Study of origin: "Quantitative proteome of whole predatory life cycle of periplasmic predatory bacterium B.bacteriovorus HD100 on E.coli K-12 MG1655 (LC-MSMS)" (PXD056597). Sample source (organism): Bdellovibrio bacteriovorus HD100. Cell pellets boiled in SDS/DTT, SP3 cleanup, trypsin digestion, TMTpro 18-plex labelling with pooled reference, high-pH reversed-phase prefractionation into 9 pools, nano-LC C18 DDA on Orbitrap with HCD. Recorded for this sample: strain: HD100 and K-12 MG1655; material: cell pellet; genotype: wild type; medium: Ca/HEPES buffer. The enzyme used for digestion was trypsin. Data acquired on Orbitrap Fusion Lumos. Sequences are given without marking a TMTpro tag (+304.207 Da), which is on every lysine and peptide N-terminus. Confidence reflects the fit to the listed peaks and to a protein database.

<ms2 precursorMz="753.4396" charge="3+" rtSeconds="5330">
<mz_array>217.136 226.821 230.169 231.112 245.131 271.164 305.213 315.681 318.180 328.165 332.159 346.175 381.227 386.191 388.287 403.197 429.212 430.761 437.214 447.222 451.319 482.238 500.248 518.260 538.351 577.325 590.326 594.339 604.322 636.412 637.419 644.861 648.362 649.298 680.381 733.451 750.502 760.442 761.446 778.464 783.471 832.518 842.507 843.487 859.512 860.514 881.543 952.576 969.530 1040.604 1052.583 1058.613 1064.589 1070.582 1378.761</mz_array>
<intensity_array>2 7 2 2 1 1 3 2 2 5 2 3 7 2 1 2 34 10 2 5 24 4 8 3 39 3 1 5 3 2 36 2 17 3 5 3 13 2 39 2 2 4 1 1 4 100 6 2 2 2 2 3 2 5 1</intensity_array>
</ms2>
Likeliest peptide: NGTALVPTFTAMIVSK
Assignment confidence: 99%
Modifications: only the fixed ones
Elemental formula: C90[13C]14H174N20[15N]4O28S
Backbone bonds with an ion: 11 of 15
Species: Bdellovibrio bacteriovorus
Precursor neutral mass: 2257.297 Da
Order not shown by the fragments: N1-T3, P7-T8, F9-T10
Peak annotations: 217.136 int MI-CO; 245.131 int MI; 305.213 cleaved tag; 328.165 int PTF-H2O; 346.175 int PTF; 447.222 int PTFT; 451.319 y1; 518.260 int PTFTA; 538.351 y2; 577.325 b3; 637.419 y3; 648.362 b4; 649.298 int PTFTAM; 733.451 a5; 750.502 y4; 761.446 b5; 832.518 a6; 842.507 b6-H2O; 843.487 b6-NH3; 860.514 b6; 881.543 y5; 952.576 y6; 1040.604 b8-H2O; 1058.613 b8